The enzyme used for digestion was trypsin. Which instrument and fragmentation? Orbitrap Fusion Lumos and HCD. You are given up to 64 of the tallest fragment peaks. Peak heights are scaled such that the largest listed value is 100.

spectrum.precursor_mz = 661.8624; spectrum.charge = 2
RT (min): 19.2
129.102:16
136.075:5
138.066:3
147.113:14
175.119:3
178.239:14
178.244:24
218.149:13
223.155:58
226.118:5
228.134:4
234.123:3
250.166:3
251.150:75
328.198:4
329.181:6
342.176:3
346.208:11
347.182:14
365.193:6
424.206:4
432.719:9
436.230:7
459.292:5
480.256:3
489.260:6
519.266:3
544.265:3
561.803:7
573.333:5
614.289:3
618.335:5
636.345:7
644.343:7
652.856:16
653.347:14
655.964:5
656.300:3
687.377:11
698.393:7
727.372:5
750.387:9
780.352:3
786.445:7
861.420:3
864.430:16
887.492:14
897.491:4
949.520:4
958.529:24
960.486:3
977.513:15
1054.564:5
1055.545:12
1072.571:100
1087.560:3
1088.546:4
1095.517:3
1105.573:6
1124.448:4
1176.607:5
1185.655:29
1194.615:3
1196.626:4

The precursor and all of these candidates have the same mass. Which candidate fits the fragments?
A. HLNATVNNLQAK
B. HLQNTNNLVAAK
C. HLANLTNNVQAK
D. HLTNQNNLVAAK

A, that is, HLNATVNNLQAK.

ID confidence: near certain
Ions assigned:
y1-18 129.10
y1 147.11
y2 218.15
a2 223.16
int. LN 228.13
b2 251.15
y3-18 328.20
y3-17 329.18
int. NNL 342.18
y3 346.21
b3-18 347.18
b3 365.19
b8-17^2 424.21
b8^2 432.72
b4 436.23
y4 459.29
b9-18^2 480.26
b9^2 489.26
b5-18 519.27
y5 573.33
b6-18 618.34
b6 636.35
prec-18^2 652.86
prec-17^2 653.35
y6 687.38
b7 750.39
y7 786.45
b8 864.43
y8 887.49
a9 949.52
y9 958.53
b9-17 960.49
b9 977.51
y10-18 1054.56
y10-17 1055.55
y10 1072.57
b10-18 1087.56
b10-17 1088.55
b10 1105.57
b11 1176.61
y11 1185.66